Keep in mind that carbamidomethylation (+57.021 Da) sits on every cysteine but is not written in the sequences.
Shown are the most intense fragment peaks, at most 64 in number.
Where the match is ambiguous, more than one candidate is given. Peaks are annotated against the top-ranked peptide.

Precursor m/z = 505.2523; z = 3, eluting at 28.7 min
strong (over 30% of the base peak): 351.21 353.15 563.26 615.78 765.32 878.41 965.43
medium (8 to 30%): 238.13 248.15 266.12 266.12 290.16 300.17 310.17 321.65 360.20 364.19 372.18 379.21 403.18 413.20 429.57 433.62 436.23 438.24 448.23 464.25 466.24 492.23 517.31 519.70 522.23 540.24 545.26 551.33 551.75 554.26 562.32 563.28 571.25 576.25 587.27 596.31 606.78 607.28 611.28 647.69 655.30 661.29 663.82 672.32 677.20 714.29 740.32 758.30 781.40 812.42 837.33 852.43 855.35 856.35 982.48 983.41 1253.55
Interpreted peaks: {"y2 +TK": 248.15, "y4 +ED": 492.23, "y5 +A": 563.26, "y7 +SD": 765.32, "y8 +L": 878.41, "y9 +S": 965.43, "y10^2+ +H": 551.75, "y11^2+ +A": 587.27, "y12^2+ +G": 615.78, "y13^2+ +L": 672.32, "y5-H2O": 545.26, "y12-H2O^2+": 606.78, "y12-NH3^2+": 607.28, "internal-GAH": 266.12, "internal-GAHS": 353.15, "internal-LGAH": 379.21, "internal-SLSD": 403.18}
Peptide: AVLGAHSLSDAEDTK (confident, 99%)
Mass error: -4.6 ppm
Matched intensity: 46%
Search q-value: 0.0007
Protein match: Complement factor D (LOC113057061, A0A6P6L5S9)
Protein positions: 73-87

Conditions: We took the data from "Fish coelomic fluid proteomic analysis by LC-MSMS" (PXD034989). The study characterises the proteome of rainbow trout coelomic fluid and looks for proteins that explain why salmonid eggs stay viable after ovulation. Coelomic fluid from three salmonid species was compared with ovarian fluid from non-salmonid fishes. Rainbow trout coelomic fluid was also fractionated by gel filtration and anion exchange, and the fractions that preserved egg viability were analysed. Peptides were generated by digestion with trypsin. The experiment used timsTOF Pro as its mass spectrometer.